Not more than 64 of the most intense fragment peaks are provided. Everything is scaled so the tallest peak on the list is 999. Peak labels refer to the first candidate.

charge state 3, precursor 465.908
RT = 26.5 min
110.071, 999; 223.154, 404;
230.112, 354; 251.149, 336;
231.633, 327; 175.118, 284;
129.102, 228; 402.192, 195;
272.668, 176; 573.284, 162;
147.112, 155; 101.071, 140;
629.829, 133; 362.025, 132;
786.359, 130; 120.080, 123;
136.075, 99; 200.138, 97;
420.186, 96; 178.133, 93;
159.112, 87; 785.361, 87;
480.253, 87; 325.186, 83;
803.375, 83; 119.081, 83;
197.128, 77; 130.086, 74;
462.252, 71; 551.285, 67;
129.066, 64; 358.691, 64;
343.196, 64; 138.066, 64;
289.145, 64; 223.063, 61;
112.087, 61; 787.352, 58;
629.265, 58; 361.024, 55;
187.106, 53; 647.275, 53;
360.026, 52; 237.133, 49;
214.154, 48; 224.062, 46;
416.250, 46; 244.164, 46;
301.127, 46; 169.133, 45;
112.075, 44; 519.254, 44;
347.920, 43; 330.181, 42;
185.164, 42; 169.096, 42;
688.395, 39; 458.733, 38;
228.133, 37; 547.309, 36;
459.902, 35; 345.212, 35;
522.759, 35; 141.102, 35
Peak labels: 175.118 = y1 +R | 462.252 = y3 +MR | 231.633 = y3 2+ | 289.145 = y4 2+ +D | 803.375 = y6 +PE | 402.192 = y6 2+ | 458.733 = y7 2+ +I | 522.759 = y8 2+ +Q | 573.284 = y9 2+ +T | 629.829 = y10 2+ +L | 251.149 = b2 +HL | 480.253 = b4 +TQ | 785.361 = y6-H2O | 786.359 = y6-NH3 | 223.154 = a2 | 459.902 = precursor-H2O 3+ | 230.112 = int(TQ) | 325.186 = int(LTQ-H2O) | 343.196 = int(LTQ) | 629.265 = int(PEDMR) | 101.071 = immonium Q | 110.071 = immonium H | 112.087 = immonium R-NH3
Shortlist:
1. HLTQIPEDMRR (0.99)
Modified residues: none
Theoretical neutral mass: 1394.7089 Da
Share of listed intensity explained: 60%
Bond coverage: 8 of 10
Protein's organism: Nitrospira moscoviensis
Precursor neutral mass: 1394.702 Da
Stretches of unproven order: P6-E7, M9-R10

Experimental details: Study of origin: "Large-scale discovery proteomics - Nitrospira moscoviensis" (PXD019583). The biological material was derived from Nitrospira moscoviensis. Conditions of this sample: run type: fraction series; strain: M-1; genome: NZ_CP011801.1; material: cells; medium: NOB mineral salts medium with nitrite; setting: membrane bioreactor, steady state; extract: soluble protein fraction, high pH reversed-phase fractionated; fraction: high pH fraction 3. Enzyme used for proteolysis: trypsin. Source instrument: Q Exactive.